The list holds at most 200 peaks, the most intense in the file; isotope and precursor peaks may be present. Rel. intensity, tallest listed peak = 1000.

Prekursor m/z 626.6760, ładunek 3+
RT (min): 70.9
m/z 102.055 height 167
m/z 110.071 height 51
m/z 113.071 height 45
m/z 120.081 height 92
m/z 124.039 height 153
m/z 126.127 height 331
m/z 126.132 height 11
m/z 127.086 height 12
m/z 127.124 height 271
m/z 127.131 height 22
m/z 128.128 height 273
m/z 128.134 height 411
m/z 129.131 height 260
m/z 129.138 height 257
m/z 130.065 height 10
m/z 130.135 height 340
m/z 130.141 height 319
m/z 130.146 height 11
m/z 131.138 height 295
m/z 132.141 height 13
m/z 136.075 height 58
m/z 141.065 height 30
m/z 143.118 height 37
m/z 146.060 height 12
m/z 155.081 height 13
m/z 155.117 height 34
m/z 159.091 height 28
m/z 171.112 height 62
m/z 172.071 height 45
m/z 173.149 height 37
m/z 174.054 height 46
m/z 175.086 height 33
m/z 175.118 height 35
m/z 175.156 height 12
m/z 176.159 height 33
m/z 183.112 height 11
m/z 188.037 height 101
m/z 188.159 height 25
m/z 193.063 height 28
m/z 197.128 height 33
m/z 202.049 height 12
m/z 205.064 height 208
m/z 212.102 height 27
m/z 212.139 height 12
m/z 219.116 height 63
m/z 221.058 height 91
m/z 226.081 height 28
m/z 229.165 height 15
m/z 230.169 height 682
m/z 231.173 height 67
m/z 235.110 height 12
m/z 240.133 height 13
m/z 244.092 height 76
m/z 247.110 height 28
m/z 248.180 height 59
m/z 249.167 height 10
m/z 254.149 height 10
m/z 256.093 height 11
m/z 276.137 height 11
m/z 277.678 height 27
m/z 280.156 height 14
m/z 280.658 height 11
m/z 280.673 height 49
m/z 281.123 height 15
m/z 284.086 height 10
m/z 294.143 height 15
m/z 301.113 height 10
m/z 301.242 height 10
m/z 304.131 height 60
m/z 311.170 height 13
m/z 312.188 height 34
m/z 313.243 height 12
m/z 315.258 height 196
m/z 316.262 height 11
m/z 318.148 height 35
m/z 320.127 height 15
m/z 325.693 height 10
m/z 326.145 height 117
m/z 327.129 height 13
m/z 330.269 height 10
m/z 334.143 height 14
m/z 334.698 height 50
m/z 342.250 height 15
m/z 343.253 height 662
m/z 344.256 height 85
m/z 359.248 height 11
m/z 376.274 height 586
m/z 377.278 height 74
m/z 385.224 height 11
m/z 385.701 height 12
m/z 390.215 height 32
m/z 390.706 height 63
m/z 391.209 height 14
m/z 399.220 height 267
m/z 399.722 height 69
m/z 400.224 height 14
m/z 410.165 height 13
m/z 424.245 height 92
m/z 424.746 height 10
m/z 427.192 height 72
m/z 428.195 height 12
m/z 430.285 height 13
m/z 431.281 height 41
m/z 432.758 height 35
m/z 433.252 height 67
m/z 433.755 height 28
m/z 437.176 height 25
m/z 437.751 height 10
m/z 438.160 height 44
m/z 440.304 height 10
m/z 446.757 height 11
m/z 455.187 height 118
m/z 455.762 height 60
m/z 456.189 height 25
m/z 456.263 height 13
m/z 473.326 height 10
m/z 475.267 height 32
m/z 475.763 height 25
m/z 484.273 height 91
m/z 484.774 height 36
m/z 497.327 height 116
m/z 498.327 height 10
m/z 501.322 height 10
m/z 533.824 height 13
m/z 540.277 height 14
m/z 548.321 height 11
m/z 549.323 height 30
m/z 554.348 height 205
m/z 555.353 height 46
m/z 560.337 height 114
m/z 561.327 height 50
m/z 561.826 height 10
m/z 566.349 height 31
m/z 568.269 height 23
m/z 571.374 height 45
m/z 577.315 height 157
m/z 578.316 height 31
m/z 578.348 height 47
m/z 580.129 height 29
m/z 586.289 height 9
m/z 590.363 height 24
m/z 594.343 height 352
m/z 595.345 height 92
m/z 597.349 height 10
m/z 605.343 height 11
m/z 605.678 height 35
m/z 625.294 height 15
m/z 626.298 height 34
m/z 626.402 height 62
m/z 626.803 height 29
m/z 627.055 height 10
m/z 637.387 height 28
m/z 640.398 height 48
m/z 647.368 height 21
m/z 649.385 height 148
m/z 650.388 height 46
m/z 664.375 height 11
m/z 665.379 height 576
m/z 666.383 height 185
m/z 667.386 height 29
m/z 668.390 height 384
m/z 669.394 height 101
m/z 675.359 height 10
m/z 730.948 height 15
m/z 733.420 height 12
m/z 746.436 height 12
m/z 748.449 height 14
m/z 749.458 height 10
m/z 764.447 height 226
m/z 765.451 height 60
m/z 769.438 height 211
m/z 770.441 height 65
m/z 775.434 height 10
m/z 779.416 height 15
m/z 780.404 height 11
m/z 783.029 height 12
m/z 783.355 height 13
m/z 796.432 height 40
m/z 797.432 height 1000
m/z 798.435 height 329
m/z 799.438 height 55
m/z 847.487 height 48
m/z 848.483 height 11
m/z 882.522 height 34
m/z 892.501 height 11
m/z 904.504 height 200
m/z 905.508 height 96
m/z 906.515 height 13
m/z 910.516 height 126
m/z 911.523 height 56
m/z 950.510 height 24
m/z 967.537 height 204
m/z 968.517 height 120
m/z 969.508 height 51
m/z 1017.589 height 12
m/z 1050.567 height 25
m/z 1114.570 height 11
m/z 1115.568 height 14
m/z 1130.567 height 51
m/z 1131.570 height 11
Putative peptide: (tmt)-LPGGNEIGM(ox)VAW(diox)K(tmt) [fairly confident, 90%]
Modifications: a TMT 6/10/11-plex tag on the N-terminus, oxidation on M9, dioxidation on W12 and a TMT 6/10/11-plex tag on K13; Theoretical neutral mass: 1877.0123 Da; Error: -3.2 ppm; Bonds covered: 12 of 12; Protein: Acetyl-CoA carboxylase 1 (Acaca, Q5SWU9); Species: Mus musculus; Precursor neutral mass: 1877.006 Da; Residues the ladder does not order: none
Fragment matches:
376.274,y1
594.343,y2
665.379,y3
764.447,y4
343.253,b1
440.304,b2
497.327,b3
554.348,b4
668.390,b5
797.432,b6
910.516,b7
967.537,b8
1114.570,b9
359.248,y1-17
577.315,y2-17
647.368,y3-18
746.436,y4-18
847.487,y5-64
904.504,y6-64
1017.589,y7-64
779.416,b6-18
780.404,b6-17
892.501,b7-18
950.510,b8-17
1050.567,b9-64
315.258,a1
640.398,a5
769.438,a6
882.522,a7
605.343,precursor-64^3+
127.086,internal PG-28
143.118,internal IG-28
155.081,internal PG
171.112,internal IG
172.071,internal GN
205.064,internal GM(ox)
212.102,internal PGG
219.116,internal M(ox)V-28
226.081,internal NE-18
244.092,internal NE
247.110,internal M(ox)V
301.113,internal GNE
304.131,internal GM(ox)V
318.148,internal IGM(ox)
326.145,internal PGGN
455.187,internal PGGNE
568.269,internal PGGNEI
102.055,Imm-E
159.091,Imm-W
230.169,intact tag
126.127,reporter
126.132,reporter
127.124,reporter
127.131,reporter
128.128,reporter
128.134,reporter
129.131,reporter
129.138,reporter
130.135,reporter
130.141,reporter
130.146,reporter
131.138,reporter
132.141,reporter isotope
231.173,intact tag isotope
316.262,a1 isotope
344.256,b1 isotope
377.278,y1 isotope
456.189,internal PGGNE isotope
498.327,b3 isotope
555.353,b4 isotope
578.316,y2-17 isotope
595.345,y2 isotope
666.383,y3 isotope
667.386,y3 2nd isotope
669.394,b5 isotope
765.451,y4 isotope
770.441,a6 isotope
798.435,b6 isotope
799.438,b6 2nd isotope
848.483,y5-64 isotope
905.508,y6-64 isotope
906.515,y6-64 2nd isotope
911.523,b7 isotope
1115.568,b9 isotope

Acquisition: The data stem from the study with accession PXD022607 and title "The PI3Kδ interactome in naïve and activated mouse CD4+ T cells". The sample is from Mus musculus. Conditions of this sample: material: CD4+ T cell blasts; extract: streptavidin affinity purification; mixed: p110δ-AviTag vs control pull-down, unstimulated vs TCR-stimulated. Digestion: trypsin. Spectra were acquired by HCD fragmentation; the instrument was Q Exactive Plus.